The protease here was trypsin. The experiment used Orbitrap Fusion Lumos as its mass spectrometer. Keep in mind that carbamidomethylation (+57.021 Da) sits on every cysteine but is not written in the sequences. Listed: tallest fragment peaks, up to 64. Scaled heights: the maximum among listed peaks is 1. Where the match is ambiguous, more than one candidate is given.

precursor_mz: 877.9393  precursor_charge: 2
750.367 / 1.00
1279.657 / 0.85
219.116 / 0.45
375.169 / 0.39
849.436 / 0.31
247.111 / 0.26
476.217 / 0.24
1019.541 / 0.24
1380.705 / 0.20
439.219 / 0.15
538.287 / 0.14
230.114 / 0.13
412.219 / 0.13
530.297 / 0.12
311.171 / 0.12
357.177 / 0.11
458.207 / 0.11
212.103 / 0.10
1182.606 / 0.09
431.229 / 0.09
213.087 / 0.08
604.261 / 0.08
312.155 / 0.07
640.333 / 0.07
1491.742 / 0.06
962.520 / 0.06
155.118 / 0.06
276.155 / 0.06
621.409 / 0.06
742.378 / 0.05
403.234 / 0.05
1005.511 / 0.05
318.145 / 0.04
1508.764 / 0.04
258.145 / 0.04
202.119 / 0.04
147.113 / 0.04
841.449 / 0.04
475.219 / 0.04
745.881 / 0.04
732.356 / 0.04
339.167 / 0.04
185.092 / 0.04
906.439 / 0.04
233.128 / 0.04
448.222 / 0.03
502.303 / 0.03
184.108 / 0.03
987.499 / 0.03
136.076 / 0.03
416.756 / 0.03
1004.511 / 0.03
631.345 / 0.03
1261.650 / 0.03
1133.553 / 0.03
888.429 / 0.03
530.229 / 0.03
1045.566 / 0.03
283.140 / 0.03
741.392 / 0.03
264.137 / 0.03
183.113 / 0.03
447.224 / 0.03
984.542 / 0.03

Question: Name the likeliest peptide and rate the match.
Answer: M(ox)VQTPYGIVPDVYEK 99%

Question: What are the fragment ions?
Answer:
Y immonium 136.08
y1 147.11
b2-CH4SO 183.11
int PD-CO 185.09
int QT-CO 202.12
int QT-H2O 212.10
int PD 213.09
a2 219.12
int QT 230.11
b2 247.11
y2-H2O 258.15
y2 276.16
b3-CH4SO 311.17
int VPD 312.16
int PYG 318.15
b3 375.17
b4-CH4SO 412.22
int PYGI 431.23
y3 439.22
a4 448.22
b4-H2O 458.21
int PDVY 475.22
b4 476.22
int PYGIV 530.30
y4 538.29
int PDVYE 604.26
y11²⁺ 640.33
y6-H2O 732.36
y13-H2O²⁺ 745.88
y6 750.37
y7 849.44
b8-H2O 888.43
b8 906.44
y8 962.52
b9-H2O 987.50
b9 1005.51
y9 1019.54
y10 1182.61
y11-H2O 1261.65
y11 1279.66
y12 1380.71
y13-NH3 1491.74
y13 1508.76

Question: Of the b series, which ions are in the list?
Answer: b2, b3, b4, b8 and b9.

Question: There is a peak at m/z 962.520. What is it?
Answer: m/z 962.520 is identified as y8, representing the last 8 residues (IVPDVYEK), charge 1+.